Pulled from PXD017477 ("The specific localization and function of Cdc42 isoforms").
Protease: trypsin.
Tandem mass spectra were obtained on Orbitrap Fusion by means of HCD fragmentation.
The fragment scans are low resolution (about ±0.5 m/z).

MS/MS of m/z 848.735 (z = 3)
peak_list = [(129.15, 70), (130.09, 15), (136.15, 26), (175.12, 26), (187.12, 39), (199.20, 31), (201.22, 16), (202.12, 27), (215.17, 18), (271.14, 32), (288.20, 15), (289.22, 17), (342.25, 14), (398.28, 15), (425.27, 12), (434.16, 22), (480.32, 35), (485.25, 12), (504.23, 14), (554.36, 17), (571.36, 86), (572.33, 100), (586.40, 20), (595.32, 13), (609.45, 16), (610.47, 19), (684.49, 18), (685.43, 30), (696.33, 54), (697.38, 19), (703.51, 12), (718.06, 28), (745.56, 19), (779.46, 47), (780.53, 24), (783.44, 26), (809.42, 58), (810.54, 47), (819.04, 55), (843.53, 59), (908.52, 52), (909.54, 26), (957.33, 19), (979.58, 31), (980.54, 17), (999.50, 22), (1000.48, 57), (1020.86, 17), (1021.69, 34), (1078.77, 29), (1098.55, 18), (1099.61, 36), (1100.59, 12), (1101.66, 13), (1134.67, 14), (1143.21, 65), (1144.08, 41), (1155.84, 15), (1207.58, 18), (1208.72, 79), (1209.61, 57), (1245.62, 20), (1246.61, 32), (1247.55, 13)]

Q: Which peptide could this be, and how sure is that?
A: KMEDEMDRLATNMAVITDFSAR (prob. 99%)

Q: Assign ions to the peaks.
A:
* 175.12 = y1
* 480.32 = y4
* 504.23 = b4
* 595.32 = y5
* 610.47 = b10^2
* 696.33 = y6
* 697.38 = y6 isotope
* 718.06 = b12^2
* 783.44 = b13^2
* 809.42 = y7
* 819.04 = b14^2
* 908.52 = y8
* 909.54 = y8 isotope
* 979.58 = y9
* 980.54 = y9 isotope
* 1020.86 = y18^2
* 1078.77 = y19^2
* 1143.21 = y20^2
* 1207.58 = y11-NH3
* 1208.72 = y21^2

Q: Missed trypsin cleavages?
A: The peptide has 2, after K1 and R8.

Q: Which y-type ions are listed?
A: y1, y4, y5, y6, y7, y8, y9, y18, y19, y20 and y21.

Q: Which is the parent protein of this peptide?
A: Vacuolar protein sorting-associated protein 51 homolog (VPS51, Q9UID3), residues 131 to 152.